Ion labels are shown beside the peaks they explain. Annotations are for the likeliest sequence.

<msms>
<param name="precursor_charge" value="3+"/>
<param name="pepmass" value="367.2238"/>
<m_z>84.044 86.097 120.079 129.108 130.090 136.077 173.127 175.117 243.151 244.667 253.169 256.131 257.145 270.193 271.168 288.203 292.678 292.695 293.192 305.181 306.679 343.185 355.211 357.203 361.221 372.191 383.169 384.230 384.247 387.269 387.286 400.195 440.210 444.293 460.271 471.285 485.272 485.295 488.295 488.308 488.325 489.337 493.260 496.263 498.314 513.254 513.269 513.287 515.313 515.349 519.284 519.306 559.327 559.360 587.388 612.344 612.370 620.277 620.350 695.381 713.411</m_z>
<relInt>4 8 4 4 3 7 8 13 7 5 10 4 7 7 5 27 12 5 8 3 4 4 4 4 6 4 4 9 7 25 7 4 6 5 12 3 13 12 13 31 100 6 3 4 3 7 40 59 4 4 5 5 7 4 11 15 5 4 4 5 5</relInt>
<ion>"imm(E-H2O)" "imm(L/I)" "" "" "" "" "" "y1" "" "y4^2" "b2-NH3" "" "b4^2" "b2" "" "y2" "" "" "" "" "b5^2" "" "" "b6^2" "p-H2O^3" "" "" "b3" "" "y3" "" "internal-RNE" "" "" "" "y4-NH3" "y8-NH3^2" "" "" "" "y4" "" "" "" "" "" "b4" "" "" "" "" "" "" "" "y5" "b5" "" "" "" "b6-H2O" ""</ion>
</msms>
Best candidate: LRNEVTVLR - 0.99
Molecular formula: C47H86N16O14
Calculated monoisotopic mass: 1098.6509 Da
Error: -1.2 ppm
Intensity explained: 51%
Cleavages seen: 7 of 8
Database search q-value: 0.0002
Neutral mass: 1098.650 Da

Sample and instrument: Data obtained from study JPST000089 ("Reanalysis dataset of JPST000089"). Sample: Homo sapiens. Recorded for this sample: strain: TIG-120; material: dermal fibroblast cells. Protein digestion was performed with trypsin. The instrument in this experiment was TripleTOF 5600.